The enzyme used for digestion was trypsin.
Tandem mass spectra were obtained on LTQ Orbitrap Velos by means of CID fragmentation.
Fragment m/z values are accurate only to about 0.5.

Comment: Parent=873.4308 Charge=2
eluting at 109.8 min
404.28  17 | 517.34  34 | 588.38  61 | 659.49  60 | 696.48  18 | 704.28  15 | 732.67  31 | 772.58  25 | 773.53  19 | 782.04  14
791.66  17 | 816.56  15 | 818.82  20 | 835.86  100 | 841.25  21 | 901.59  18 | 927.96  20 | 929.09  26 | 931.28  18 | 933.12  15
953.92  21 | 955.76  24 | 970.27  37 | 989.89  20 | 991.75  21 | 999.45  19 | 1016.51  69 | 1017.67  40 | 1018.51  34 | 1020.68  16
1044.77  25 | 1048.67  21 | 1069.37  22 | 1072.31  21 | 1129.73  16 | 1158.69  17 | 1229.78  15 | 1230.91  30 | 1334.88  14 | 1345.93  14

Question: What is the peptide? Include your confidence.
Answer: TLDADTLDELAALNDR, probability 99%

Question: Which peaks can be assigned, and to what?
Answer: 404.28 is y(3)+ | 517.34 is y(4)+ | 588.38 is y(5)+ | 659.49 is y(6)+ | 772.58 is y(7)+ | 901.59 is y(8)+ | 1016.51 is y(9)+ | 1129.73 is y(10)+ | 1230.91 is y(11)+ | 1345.93 is y(12)+ | 1158.69 is b(11)+ | 1229.78 is b(12)+ | 1017.67 is y(9)+ iso1

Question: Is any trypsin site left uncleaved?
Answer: No.

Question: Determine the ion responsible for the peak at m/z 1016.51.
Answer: m/z 1016.51 corresponds to y(9)+, i.e. the last 9 residues (DELAALNDR), charge 1+.